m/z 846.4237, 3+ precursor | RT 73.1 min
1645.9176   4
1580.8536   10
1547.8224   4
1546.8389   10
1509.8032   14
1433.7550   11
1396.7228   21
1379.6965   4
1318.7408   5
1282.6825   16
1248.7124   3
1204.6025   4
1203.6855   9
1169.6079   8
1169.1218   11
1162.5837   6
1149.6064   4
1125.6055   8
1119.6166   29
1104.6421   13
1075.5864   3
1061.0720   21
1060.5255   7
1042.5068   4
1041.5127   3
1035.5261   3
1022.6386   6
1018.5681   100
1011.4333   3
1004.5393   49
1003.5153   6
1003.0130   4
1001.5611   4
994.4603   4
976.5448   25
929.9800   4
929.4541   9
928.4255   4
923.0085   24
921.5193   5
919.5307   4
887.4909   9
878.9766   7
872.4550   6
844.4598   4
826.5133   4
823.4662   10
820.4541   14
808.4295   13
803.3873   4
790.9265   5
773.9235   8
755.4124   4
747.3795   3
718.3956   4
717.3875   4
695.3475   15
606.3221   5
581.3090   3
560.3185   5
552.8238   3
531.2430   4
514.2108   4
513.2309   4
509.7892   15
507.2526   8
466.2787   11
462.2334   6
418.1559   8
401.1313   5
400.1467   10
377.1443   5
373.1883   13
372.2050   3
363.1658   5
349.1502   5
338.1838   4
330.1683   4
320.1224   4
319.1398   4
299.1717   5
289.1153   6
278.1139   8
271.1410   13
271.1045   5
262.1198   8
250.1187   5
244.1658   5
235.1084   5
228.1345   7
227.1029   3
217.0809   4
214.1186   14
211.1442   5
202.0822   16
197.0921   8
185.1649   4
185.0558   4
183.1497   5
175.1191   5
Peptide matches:
1) VNGFDFNYALNYTPLINDKYR, probability 99%
Cleavages seen: 18 of 20; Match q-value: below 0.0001; Order not shown by the fragments: V1-N2, F6-N7
What each peak is: y1 = 175.12, b2-NH3 = 197.09, b2 = 214.12, b3 = 271.14, internal-ALN = 299.17, internal-NGF = 319.14, internal-GFD = 320.12, y2 = 338.18, internal-NYA = 349.15, internal-DFN = 377.14, internal-NYAL = 462.23, y3 = 466.28, y8^2+ = 509.79, y9^2+ = 560.32, y4 = 581.31, y5 = 695.35, y12^2+ = 755.41, y13^2+ = 790.93, y6 = 808.43, y14^2+ = 872.46, y7 = 921.52, y16^2+ = 1003.01, y16^2+ M+1 = 1003.52, b9-NH3 = 1011.43, y8 = 1018.57, y17^2+ = 1060.53, y9 = 1119.62, y19^2+ = 1162.58, y10 = 1282.68, y11-NH3 = 1379.70, y11 = 1396.72, y12 = 1509.80, y13 = 1580.85

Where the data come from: The biological material was derived from Maribacter sp. MAR_2009_72. The study asks how particle-associated Maribacter strains degrade laminarin without a canonical polysaccharide utilization locus. Maribacter sp. MAR_2009_72 was grown on limiting casamino acids alone or with added laminarin, glucose or galactose, in triplicate cultures, and whole-cell proteomes were compared. Protein digestion was performed with trypsin. Acquisition details: instrument Q Exactive HF, fragmentation HCD.